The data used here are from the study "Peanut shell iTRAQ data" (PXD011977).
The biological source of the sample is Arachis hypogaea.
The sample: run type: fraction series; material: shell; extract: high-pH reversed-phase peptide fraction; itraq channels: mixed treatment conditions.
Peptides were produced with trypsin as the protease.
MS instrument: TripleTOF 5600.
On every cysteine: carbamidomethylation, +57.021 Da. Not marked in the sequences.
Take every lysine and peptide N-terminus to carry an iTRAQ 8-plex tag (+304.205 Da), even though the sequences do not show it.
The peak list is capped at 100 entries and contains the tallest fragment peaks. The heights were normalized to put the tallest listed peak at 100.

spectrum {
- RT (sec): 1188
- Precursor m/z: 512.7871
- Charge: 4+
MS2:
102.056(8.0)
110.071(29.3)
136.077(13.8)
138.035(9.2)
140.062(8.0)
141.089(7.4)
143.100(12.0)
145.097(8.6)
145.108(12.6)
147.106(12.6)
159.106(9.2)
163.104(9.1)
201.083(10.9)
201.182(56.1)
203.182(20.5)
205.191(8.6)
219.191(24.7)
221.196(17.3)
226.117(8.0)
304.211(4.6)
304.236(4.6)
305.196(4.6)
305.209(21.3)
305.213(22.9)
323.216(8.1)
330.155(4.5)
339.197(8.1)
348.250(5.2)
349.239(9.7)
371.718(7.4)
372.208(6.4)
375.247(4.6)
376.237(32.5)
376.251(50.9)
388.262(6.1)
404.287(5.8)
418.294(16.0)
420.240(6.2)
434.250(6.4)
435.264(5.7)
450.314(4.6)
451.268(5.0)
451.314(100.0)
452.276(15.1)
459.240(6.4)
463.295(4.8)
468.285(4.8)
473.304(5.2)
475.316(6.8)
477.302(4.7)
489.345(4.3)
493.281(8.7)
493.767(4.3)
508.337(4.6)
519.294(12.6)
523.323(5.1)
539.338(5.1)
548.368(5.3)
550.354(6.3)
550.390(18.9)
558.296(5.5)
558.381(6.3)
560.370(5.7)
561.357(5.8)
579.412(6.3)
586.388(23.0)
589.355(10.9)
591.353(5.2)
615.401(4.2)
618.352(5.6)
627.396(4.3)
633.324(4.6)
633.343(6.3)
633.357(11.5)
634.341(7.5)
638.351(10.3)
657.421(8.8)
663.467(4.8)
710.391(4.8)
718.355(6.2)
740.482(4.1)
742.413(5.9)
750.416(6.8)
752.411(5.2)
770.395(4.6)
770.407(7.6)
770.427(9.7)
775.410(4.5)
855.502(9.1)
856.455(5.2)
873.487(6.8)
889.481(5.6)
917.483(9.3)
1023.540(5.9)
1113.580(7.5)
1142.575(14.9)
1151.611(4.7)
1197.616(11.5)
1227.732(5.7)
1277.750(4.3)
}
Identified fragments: y1 +K (451.31), y2 +V (550.39), b1 +V (404.29), b3 +DN (633.36), b4 +H (770.41), b5 +F (917.48), b5++ (459.24), b7 +PQ (1142.58), b4-H2O (752.41), a4 (742.41), a5 (889.48), imm(E) (102.06), imm(H) (110.07), cleaved tag (305.21)
Shortlist:
1) VDNHFPQLENVK, high, 98%
Mods: only the fixed ones
Chemical formula: C78[13C]14H146N24[15N]2O26
Monoisotopic mass: 2047.1312 Da
Precursor error: -5.8 ppm
Backbone bonds with an ion: 7 of 11
From protein: MICOS complex subunit MIC60 (Ahy_A03g011917, A0A445DS28)
Location: 141-152
Organism: Arachis hypogaea
Observed mass: 2047.119 Da